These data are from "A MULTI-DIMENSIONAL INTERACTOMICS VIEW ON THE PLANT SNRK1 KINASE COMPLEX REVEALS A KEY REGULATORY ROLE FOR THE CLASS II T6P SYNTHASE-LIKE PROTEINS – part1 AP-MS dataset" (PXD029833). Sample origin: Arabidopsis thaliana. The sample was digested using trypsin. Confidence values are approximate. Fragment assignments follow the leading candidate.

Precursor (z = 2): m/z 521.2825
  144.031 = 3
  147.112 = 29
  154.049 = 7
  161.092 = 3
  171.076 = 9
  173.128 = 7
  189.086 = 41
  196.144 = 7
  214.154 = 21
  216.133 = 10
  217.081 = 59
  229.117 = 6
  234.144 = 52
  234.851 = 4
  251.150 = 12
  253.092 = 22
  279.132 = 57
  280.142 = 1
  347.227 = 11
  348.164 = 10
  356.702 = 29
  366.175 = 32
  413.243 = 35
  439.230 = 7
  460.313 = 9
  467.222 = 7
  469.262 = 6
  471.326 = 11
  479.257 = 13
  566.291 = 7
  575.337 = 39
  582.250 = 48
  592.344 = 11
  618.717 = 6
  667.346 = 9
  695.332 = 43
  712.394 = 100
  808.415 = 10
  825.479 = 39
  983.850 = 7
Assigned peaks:
- y1 +K, 147.112
- y2 +S, 234.144
- y3 +L, 347.227
- y4 +L, 460.313
- y5 +D, 575.337
- y6 +H, 712.394
- y6++, 356.702
- y7 +L, 825.479
- y7++, 413.243
- b2 +SE, 217.081
- b4 +LH, 467.222
- b5 +D, 582.250
- b6 +L, 695.332
- b7 +L, 808.415
- y2-H2O, 216.133
- a2, 189.086
- a4, 439.230
- internal-DL, 229.117
- internal-LH, 251.150
- internal-HD, 253.092
- internal-LHD, 366.175
- internal-LHDL, 479.257
Shortlist:
- SELHDLLSK (0.99)
Modified residues: none | Elemental formula: C45H76N12O16 | Calculated mass: 1040.5502 Da | Backbone bonds with an ion: 7 of 8 | Precursor neutral mass: 1040.550 Da | Stretches of unproven order: S1-E2